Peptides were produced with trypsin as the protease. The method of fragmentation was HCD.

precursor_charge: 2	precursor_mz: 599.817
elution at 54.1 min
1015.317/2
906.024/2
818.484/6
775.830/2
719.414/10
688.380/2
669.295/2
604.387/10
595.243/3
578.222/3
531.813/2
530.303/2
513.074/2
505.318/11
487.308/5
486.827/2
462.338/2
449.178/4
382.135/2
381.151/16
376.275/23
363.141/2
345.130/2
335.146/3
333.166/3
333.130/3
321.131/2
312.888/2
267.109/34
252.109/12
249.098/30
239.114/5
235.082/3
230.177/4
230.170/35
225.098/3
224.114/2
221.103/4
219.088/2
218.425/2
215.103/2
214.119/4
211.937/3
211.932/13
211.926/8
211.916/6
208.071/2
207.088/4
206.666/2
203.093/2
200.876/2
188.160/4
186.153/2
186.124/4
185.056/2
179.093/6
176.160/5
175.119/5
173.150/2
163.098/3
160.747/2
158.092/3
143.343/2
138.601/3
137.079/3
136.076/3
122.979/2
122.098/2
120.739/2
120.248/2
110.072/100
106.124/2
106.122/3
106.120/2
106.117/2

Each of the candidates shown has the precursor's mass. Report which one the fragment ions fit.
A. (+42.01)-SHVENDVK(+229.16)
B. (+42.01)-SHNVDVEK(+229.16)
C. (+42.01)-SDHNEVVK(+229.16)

It is B, (+42.01)-SHNVDVEK(+229.16). The number of matched b and y ions is 2 for A, 8 for B and 2 for C.

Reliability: secure, 99%
What each peak is: 110.07 [imm H]; 186.12 [internal NV-CO]; 214.12 [internal NV]; 215.10 [internal VD]; 224.11 [internal HN-CO]; 230.17 [intact tag]; 239.11 [a2]; 249.10 [b2-H2O]; 252.11 [internal HN]; 267.11 [b2]; 363.14 [b3-H2O]; 376.28 [y1]; 381.15 [b3]; 487.31 [y2-H2O]; 505.32 [y2]; 578.22 [b5-NH3]; 595.24 [b5]; 604.39 [y3]; 719.41 [y4]; 818.48 [y5]